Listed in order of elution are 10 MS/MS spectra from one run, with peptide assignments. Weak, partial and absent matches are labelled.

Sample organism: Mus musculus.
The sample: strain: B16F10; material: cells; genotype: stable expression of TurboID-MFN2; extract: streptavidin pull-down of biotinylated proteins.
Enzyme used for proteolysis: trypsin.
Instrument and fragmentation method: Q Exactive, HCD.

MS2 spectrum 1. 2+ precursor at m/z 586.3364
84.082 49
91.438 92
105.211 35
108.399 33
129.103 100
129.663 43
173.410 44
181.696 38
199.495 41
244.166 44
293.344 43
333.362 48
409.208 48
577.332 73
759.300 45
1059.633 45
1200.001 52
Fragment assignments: 129.10 = y1-H2O | 577.33 = precursor-H2O²⁺ | 84.08 = imm(K-NH3) | 244.17 = y2
Call: KKM(+15.99)SATHKPK, 45%

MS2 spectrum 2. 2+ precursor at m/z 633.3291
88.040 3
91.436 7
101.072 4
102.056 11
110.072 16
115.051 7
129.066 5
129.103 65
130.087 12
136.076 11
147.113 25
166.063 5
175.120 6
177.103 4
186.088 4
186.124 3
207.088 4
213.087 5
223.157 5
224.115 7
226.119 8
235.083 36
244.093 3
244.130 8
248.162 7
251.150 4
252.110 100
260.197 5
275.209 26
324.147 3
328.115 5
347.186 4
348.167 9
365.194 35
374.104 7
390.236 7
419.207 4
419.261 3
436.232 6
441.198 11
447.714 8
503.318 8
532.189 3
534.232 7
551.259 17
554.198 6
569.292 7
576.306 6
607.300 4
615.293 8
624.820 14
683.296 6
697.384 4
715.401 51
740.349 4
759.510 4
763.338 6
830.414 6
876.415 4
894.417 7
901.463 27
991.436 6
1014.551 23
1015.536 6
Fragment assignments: 252.11 = b2 | 129.10 = y1-H2O | 715.40 = y6 | 235.08 = b2-NH3 | 365.19 = b3 | 901.46 = y8 | 275.21 = y2 | 147.11 = y1 | 1014.55 = y9 | 551.26 = b5 | 110.07 = imm(H) | 624.82 = precursor-NH3²⁺ | 130.09 = y1-NH3 | 441.20 = internal DPDI | 348.17 = b3-NH3 | 503.32 = y4 | 244.13 = internal DK | 224.12 = a2 | 534.23 = b5-NH3 | 569.29 = internal PDIDK | 390.24 = y3 | 436.23 = b4 | 763.34 = b7 | 576.31 = y10²⁺ | 328.12 = internal DPD | 213.09 = internal DP | 223.16 = internal HI-CO | 697.38 = y6-H2O | 251.15 = internal HI | 876.42 = b8 | 347.19 = b3-H2O | 419.21 = b4-NH3 | 88.04 = imm(D)
Call: NHIADPDIDKK, 99%

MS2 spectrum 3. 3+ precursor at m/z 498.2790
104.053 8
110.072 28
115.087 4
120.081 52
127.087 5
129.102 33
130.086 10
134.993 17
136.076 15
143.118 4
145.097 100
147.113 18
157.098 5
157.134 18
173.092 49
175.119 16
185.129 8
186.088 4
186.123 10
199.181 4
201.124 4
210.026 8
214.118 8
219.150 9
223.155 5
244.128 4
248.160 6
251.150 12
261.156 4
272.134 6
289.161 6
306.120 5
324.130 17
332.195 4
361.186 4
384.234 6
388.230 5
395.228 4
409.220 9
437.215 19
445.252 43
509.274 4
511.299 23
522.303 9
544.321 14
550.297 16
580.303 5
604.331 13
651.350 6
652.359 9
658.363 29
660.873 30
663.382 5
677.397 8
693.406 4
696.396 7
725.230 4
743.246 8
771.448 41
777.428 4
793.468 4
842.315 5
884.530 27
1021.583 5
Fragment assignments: 145.10 = a2 | 173.09 = b2 | 445.25 = y4 | 771.45 = y7 | 129.10 = internal VG-CO | 660.87 = y12²⁺ | 658.36 = y6 | 110.07 = imm(H) | 884.53 = y8 | 511.30 = y9²⁺ | 437.22 = internal LGEH | 157.13 = internal AL-CO | 324.13 = internal GEH | 175.12 = y1 | 544.32 = y5 | 604.33 = y11²⁺ | 251.15 = internal HL | 186.12 = internal NV-CO | 652.36 = y12-NH3²⁺ | 214.12 = internal NV | 185.13 = internal AL | 696.40 = y13²⁺ | 289.16 = y2 | 272.13 = y2-NH3 | 651.35 = b13-NH3²⁺ | 223.16 = internal HL-CO | 388.23 = y3 | 306.12 = internal GEH-H2O | 157.10 = internal VG | 1021.58 = y9
Call: TALGEHLLNVGVNR, 99%

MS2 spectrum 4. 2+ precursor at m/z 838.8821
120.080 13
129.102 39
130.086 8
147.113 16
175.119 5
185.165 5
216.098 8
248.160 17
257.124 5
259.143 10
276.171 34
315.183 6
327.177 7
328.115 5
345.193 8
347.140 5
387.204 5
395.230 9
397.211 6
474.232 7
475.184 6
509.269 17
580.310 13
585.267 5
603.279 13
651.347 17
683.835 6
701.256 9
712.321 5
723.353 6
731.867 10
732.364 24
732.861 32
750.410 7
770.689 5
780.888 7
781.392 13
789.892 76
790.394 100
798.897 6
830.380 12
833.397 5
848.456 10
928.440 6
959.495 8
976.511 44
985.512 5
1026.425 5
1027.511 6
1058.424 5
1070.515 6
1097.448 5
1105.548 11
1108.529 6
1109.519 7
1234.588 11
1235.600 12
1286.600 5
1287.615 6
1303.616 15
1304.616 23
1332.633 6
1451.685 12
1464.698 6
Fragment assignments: none made
Call: not identified

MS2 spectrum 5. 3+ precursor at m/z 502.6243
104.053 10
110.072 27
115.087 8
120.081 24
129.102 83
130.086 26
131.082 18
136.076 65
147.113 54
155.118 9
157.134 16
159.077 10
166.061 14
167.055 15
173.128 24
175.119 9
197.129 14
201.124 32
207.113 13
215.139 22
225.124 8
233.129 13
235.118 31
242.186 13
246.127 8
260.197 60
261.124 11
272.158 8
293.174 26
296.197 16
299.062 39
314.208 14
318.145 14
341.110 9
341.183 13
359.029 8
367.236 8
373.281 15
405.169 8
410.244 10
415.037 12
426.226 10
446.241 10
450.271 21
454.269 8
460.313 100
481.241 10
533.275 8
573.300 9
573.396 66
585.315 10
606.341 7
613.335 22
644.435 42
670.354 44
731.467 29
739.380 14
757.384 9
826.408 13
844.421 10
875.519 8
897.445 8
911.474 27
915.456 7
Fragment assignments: 460.31 = y4 | 129.10 = y1-H2O | 573.40 = y5 | 136.08 = imm(Y) | 260.20 = y2 | 147.11 = y1 | 670.35 = b6-H2O | 644.44 = y6 | 201.12 = internal IS | 731.47 = y7 | 130.09 = y1-NH3 | 173.13 = internal IS-CO | 613.34 = b5-H2O | 215.14 = a2 | 450.27 = b4-H2O | 131.08 = internal SA-CO | 373.28 = y3 | 318.15 = internal PYG | 314.21 = y6-NH3²⁺ | 233.13 = internal PY-CO | 242.19 = y2-H2O | 261.12 = internal PY | 159.08 = internal SA | 446.24 = internal KPYG | 844.42 = b8-H2O | 757.38 = b7-H2O | 272.16 = internal SAI | 225.12 = b2-H2O | 875.52 = y9 | 915.46 = b9-H2O
Call: ELKPYGSSAISILK, 99%

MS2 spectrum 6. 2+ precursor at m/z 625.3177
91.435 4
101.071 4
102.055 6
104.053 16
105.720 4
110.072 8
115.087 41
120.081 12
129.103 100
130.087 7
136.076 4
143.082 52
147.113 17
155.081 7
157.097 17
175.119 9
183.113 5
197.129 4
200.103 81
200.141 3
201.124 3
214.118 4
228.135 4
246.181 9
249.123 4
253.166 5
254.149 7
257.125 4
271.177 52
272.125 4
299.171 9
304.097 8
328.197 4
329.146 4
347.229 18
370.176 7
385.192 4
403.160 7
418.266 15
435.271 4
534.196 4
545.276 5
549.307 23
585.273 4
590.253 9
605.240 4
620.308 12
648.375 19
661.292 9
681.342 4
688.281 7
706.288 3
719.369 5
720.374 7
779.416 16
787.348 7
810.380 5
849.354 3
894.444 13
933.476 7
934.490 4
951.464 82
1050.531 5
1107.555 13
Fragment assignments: none made
Call: unknown

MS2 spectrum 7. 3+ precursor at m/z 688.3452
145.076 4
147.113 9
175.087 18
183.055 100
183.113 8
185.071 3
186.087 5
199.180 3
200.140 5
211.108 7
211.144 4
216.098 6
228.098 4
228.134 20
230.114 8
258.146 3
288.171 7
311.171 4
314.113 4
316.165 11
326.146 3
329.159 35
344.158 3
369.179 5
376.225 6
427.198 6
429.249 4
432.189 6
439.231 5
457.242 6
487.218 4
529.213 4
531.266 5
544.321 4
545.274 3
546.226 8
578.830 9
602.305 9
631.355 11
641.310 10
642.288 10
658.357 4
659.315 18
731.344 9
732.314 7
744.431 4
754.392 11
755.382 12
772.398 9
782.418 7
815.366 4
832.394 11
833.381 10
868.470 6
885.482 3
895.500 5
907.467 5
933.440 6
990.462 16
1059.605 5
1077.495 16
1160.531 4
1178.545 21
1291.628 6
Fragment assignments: none made
Call: no confident match

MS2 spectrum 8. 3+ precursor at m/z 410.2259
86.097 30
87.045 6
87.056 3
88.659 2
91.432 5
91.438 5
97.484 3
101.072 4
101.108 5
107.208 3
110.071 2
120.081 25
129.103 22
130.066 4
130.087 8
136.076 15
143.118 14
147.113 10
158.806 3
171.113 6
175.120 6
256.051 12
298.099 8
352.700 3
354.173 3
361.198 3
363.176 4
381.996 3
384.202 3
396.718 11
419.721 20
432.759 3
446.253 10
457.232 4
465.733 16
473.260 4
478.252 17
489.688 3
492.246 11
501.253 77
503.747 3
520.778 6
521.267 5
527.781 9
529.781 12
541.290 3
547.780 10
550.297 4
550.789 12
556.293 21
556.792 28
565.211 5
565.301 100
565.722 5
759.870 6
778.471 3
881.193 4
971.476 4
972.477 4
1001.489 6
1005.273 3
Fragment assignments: none made
Call: unassigned

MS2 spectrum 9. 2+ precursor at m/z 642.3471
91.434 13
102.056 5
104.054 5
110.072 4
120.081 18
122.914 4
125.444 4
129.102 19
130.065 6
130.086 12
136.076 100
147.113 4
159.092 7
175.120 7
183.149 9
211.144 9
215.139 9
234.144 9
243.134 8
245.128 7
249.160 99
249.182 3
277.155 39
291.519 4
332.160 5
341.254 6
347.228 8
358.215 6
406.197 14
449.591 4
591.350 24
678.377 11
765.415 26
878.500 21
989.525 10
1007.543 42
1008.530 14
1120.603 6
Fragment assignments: 136.08 = imm(Y) | 249.16 = a2 | 1007.54 = y9 | 277.16 = b2 | 765.42 = y7 | 591.35 = y5 | 878.50 = y8 | 129.10 = y1-H2O | 120.08 = imm(F) | 406.20 = b3 | 130.09 = y1-NH3 | 678.38 = y6 | 989.53 = y9-H2O | 215.14 = internal LE-CO | 234.14 = y2 | 243.13 = internal LE | 347.23 = y3 | 245.13 = internal PF | 358.22 = internal PFL | 332.16 = internal SPF | 102.06 = imm(E) | 147.11 = y1
Call: YLELSSPFLSK, 99%

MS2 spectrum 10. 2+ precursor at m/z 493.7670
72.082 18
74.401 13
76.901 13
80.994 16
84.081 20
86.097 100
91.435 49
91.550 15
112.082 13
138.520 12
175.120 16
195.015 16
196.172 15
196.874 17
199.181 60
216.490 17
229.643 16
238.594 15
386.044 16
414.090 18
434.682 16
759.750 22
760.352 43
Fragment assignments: none made
Call: unassigned